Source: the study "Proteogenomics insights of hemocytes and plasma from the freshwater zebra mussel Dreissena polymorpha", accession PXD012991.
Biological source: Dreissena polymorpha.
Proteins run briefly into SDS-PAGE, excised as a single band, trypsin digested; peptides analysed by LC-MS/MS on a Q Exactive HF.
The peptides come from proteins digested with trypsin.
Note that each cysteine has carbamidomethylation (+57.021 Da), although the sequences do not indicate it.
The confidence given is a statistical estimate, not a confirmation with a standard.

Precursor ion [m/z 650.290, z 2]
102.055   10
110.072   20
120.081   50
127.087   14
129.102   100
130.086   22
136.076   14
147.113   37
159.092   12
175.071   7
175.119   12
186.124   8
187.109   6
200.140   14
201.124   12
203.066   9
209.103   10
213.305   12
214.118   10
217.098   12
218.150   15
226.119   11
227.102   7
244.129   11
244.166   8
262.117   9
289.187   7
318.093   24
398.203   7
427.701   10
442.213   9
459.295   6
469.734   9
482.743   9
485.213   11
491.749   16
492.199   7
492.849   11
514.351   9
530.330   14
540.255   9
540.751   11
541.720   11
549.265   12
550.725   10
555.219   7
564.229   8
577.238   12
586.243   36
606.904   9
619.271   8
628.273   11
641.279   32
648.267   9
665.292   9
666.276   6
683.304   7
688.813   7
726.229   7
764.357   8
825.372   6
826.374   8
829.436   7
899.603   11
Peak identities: y1-H2O = 129.102, y1-NH3 = 130.086, y1 = 147.113, a2 = 175.071, y2-H2O = 200.140, y2-NH3 = 201.124, b2 = 203.066, y2 = 218.150, y3 = 289.187, b3 = 318.093, y9++ = 442.213, y5 = 459.295, y10-H2O++ = 482.743, y10++ = 491.749, y6 = 530.330, y11-H2O++ = 540.255, y11-NH3++ = 540.751, y11++ = 549.265, y7-H2O = 665.292, y7-NH3 = 666.276, y7 = 683.304, y8-H2O = 764.357
Possible sequences:
1. SDDVTVDAGLAAK + a calcium ion in place of two protons (+37.947 Da) (site open) (0.90)
Precursor neutral mass: 1298.565 Da